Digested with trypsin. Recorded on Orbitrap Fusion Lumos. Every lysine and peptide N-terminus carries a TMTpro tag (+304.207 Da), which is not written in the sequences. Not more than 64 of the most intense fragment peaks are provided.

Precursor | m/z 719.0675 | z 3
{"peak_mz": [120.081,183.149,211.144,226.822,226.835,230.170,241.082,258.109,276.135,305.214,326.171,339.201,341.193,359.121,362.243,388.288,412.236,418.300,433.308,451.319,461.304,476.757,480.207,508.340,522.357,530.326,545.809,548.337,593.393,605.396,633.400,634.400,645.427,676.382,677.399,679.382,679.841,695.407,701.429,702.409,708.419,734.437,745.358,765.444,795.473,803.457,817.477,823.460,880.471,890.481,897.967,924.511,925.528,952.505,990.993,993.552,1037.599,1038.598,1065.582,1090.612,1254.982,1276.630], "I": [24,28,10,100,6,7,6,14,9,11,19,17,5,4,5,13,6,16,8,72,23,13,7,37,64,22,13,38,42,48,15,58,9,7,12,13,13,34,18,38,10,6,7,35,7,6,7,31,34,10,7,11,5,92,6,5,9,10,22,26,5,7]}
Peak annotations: y1 = 451.32; y2 = 522.36; y3 = 593.39; y4 = 708.42; y5 = 765.44; y6 = 880.47; y7 = 993.55; y8 = 1090.61; y8++ = 545.81; b2 = 461.30; b3 = 548.34; b4 = 695.41; b5 = 823.46; b6 = 952.51; b7 = 1065.58; b3-H2O = 530.33; b4-H2O = 677.40; a2 = 433.31; a5 = 795.47; a6 = 924.51; a7 = 1037.60; internal LP-CO = 183.15; internal LP = 211.14; internal QE = 258.11; internal FQ = 276.14; internal PID = 326.17; internal DGN[Deamidated]A = 359.12; immonium F = 120.08; tag ion = 305.21; a7 13C = 1038.60
Best match: GVSFQELPIDGN[Deamidated]AAK
Assignment confidence: 0.99
Elemental formula: C84[13C]14H157N19[15N]4O30
Monoisotopic mass: 2154.1818 Da
Precursor mass error: -0.5 ppm
Intensity explained: 58%
Backbone bonds with an ion: 13 of 14